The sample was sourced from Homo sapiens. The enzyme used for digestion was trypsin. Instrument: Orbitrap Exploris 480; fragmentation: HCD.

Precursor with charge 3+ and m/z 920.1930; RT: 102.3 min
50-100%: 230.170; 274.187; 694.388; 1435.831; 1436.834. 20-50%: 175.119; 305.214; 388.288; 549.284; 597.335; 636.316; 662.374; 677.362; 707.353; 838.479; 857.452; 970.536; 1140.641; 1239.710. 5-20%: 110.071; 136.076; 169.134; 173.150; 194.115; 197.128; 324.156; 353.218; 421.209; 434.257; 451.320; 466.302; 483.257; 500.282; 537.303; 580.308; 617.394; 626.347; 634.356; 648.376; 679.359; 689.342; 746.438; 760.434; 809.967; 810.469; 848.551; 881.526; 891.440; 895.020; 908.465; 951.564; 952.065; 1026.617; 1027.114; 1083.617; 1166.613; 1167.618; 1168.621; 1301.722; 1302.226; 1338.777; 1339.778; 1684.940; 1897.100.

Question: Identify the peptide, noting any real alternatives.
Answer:
  [TMTpro]-EDSAPSK[TMTpro]PVVGIIYPPPEVR, 99%

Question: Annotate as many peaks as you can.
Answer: 694.388 = y6+, 1436.834 = y13+ isotope, 1435.831 = y13+, 274.187 = y2+, 707.353 = b4+, 1140.641 = y10+, 662.374 = b7++, 549.284 = b2+, 305.214 = cleaved tag, 857.452 = y7+, 175.119 = y1+, 677.362 = y6-NH3+, 597.335 = y5+, 636.316 = b3+, 838.479 = b11++, 1239.710 = y11+, 970.536 = y8+, 679.359 = a4+, 760.434 = b9++, 434.257 = b1+, 895.020 = b12++, 1027.114 = y16++ isotope, 580.308 = y5-NH3+, 810.469 = b10++ isotope, 617.394 = internal-PSK[TMTpro], 952.065 = b13++ isotope, 136.076 = Imm-Y, 500.282 = y4+, 809.967 = b10++, 1083.617 = y9+, 421.209 = internal-PPPE, 169.134 = internal-PV-CO, 891.440 = b6+, 353.218 = internal-PVVG, 1339.778 = y12+ isotope, 483.257 = y4-NH3+, 1026.617 = y16++, 324.156 = internal-PPE, 1338.777 = y12+, 689.342 = b4-H2O+, 951.564 = b13++, 197.128 = internal-PV, 466.302 = internal-PVVGI

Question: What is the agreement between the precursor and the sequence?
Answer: +0.3 ppm, based on a calculated m/z of 920.1927.